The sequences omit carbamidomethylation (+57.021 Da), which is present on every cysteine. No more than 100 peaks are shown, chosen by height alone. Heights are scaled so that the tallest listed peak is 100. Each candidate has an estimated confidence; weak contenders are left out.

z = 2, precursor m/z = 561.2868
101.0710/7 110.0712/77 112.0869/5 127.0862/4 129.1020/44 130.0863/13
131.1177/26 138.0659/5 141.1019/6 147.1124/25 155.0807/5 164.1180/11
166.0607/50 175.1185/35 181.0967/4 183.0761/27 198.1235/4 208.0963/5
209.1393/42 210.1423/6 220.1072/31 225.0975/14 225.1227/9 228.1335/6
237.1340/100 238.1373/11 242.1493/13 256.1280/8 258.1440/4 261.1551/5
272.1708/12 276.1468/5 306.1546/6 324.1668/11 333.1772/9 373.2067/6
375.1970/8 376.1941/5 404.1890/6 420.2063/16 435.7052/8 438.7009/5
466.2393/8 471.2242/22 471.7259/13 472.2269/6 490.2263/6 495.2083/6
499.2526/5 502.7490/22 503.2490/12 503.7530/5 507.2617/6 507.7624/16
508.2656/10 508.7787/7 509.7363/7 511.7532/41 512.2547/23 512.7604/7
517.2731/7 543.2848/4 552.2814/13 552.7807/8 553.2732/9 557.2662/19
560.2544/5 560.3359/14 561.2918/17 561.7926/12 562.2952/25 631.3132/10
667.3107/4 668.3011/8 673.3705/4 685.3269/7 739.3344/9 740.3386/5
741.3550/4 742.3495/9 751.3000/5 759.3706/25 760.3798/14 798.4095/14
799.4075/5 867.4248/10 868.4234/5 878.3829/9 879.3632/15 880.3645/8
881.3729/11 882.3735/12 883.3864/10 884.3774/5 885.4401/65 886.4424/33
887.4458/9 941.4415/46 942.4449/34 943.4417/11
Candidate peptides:
#1 VHSLQHSGEK (confidence 0.99)
Mods: none
Elemental formula: C47H76N16O16
Monoisotopic mass: 1120.5625 Da
Precursor error: -3.1 ppm
Share of listed intensity explained: 49%
Precursor neutral mass: 1120.559 Da
Matched peaks: 101.07 (Q immonium); 110.07 (H immonium); 129.10 (y1-H2O+); 130.09 (y1-NH3+); 147.11 (y1+); 209.14 (a2+); 210.14 (a2+ isotope); 225.10 (int HS); 237.13 (b2+); 238.14 (b2+ isotope); 242.15 (int LQ); 258.14 (y2-H2O+); 306.15 (b3-H2O+); 324.17 (b3+); 333.18 (y3+); 420.21 (y4+); 466.24 (int HSLQ); 502.75 (y9-H2O++); 503.25 (y9-H2O++ isotope); 503.75 (y9-H2O++ 2nd isotope); 511.75 (y9++); 512.25 (y9++ isotope); 512.76 (y9++ 2nd isotope); 552.28 (parent-H2O++); 552.78 (parent-H2O++ isotope); 557.27 (y5+); 667.31 (y6-H2O+); 668.30 (y6-NH3+); 685.33 (y6+); 798.41 (y7+); 799.41 (y7+ isotope); 867.42 (y8-H2O+); 868.42 (y8-H2O+ isotope); 885.44 (y8+); 886.44 (y8+ isotope); 887.45 (y8+ 2nd isotope)

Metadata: The sample analysed here came from Homo sapiens. Conditions of this sample: run type: fraction series; strain: MHCC97H; material: cells; health: hepatocellular carcinoma; method: Q Exactive, data-dependent LC-MS/MS. Fragmentation technique: HCD.